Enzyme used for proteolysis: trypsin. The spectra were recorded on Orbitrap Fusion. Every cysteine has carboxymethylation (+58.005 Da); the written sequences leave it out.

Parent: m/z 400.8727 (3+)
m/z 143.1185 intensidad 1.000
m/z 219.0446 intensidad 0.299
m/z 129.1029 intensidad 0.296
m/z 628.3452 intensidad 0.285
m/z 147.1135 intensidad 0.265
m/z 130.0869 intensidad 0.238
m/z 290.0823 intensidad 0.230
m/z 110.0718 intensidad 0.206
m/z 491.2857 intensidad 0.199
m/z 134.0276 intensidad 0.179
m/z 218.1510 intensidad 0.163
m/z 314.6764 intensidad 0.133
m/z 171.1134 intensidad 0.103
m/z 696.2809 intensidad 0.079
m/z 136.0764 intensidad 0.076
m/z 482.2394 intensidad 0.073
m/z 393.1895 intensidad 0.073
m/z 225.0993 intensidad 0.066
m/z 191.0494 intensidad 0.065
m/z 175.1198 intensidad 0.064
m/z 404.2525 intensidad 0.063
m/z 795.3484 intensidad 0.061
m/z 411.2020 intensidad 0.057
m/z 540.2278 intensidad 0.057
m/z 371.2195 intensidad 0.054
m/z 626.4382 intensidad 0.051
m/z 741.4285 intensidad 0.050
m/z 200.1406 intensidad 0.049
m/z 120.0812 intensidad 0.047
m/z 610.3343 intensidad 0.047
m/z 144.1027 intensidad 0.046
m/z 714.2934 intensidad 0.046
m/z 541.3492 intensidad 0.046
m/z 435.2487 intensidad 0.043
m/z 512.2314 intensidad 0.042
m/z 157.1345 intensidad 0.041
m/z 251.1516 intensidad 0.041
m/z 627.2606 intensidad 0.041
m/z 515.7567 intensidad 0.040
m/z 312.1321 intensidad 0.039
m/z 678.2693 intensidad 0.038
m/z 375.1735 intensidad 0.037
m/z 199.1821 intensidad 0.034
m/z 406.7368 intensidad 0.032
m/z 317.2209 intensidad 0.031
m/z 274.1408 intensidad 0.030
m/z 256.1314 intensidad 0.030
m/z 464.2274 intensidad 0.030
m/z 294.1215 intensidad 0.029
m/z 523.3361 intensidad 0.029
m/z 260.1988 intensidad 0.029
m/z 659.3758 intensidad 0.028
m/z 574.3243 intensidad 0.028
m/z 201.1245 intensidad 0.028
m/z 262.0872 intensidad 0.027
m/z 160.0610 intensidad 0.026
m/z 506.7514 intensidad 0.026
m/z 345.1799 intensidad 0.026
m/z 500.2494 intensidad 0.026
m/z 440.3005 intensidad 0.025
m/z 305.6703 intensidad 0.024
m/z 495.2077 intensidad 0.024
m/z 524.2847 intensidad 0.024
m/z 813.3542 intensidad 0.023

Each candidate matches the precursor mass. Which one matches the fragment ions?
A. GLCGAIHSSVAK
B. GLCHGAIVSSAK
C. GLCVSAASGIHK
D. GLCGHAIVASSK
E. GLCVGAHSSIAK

GLCGAIHSSVAK, candidate A.

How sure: very strong
Fragment ions: [(110.07, "H immonium"), (129.10, "y1-H2O"), (130.09, "y1-NH3"), (143.12, "a2"), (147.11, "y1"), (171.11, "b2"), (191.05, "internal CG-CO"), (200.14, "y2-H2O"), (201.12, "y2-NH3"), (218.15, "y2"), (219.04, "internal CG"), (225.10, "internal HS"), (251.15, "internal IH"), (256.13, "internal SSV-H2O"), (274.14, "internal SSV"), (290.08, "internal CGA"), (294.12, "internal HSS-H2O"), (305.67, "y6-H2O²⁺"), (312.13, "internal HSS"), (314.68, "y6²⁺"), (317.22, "y3"), (345.18, "internal SSVA"), (371.22, "y7²⁺"), (404.25, "y4"), (406.74, "y8²⁺"), (411.20, "internal HSSV"), (435.25, "y9²⁺"), (491.29, "y5"), (506.75, "y10-H2O²⁺"), (515.76, "y10²⁺"), (610.33, "y6-H2O"), (628.35, "y6"), (741.43, "y7")]